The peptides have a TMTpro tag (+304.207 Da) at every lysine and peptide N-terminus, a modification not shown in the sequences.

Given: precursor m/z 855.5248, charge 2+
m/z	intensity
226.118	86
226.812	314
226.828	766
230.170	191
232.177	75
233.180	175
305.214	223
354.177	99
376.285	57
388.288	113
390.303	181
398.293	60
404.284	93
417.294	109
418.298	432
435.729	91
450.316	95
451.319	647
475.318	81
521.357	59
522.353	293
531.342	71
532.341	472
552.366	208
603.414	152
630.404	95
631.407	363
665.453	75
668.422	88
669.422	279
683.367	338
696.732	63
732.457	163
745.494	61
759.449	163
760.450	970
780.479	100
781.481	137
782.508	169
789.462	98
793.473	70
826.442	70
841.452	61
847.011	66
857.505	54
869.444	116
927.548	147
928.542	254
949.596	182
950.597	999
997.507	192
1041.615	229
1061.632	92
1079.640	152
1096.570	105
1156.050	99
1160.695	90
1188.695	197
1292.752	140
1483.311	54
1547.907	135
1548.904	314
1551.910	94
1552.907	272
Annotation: whole tag (305.214), a1 (390.303), b1 (418.298), y1 (451.319), y2 (522.353), b2 (532.341), a3 (603.414), b3 (631.407), y3 (669.422), a4 (732.457), b4 (760.450), y4 (782.508), p-NH3++ (847.011), b5 (857.505), b6 (928.542), y6 (950.597), b7 (1041.615), y7-H2O (1061.632), y7 (1079.640), y8-H2O (1160.695), b8 (1188.695), y9 (1292.752)
Putative IDs:
#1 LNVEPALFAK | near certain
Modified residues: only the fixed ones | Mass error: -1.3 ppm | Share of listed intensity explained: 53% | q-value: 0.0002 | Organism: Bdellovibrio bacteriovorus | Residues whose order the peaks leave open: none

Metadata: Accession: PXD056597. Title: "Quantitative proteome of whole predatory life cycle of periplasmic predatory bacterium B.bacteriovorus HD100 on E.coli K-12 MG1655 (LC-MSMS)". Taxon: Bdellovibrio bacteriovorus HD100. Sample details: strain: HD100 and K-12 MG1655; material: cell pellet; genotype: wild type; medium: Ca/HEPES buffer. Proteolysis: trypsin. MS instrument: Orbitrap Fusion Lumos.